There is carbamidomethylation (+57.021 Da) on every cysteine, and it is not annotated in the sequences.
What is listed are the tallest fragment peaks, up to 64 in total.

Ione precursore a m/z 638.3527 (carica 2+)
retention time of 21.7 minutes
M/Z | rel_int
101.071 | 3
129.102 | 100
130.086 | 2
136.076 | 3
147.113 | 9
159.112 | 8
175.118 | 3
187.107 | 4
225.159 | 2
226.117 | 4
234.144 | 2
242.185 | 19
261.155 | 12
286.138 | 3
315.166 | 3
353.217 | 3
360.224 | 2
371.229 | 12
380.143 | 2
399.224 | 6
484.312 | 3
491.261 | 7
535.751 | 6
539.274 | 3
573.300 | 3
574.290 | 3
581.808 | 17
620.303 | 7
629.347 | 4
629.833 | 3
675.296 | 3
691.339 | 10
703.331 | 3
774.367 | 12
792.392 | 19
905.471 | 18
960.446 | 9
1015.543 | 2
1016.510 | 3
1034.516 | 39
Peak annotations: y1 = 147.113, y2 = 261.155, y3 = 360.224, y4 = 491.261, y5 = 620.303, y6 = 691.339, y7 = 792.392, y8 = 905.471, y9 = 1034.516, y10(2+) = 581.808, b2 = 242.185, b3 = 371.229, b4 = 484.312, b9 = 1015.543, y1-H2O = 129.102, y1-NH3 = 130.086, y7-H2O = 774.367, y9-H2O = 1016.510, y10-NH3(2+) = 573.300, b2-NH3 = 225.159, b3-H2O = 353.217, p-H2O(2+) = 629.347, p-NH3(2+) = 629.833
Peptide matches:
1. LKELTAEMVNK	firm
Mods: none
Theoretical neutral mass: 1274.6904 Da
Mass error: +0.3 ppm
Share of listed intensity explained: 82%
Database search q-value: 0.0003

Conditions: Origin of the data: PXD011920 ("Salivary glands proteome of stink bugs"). Conditions of this sample: material: salivary glands (mature females); extract: soluble protein, trypsin digest. The peptides come from proteins digested with trypsin. The spectra were recorded on Q Exactive Plus.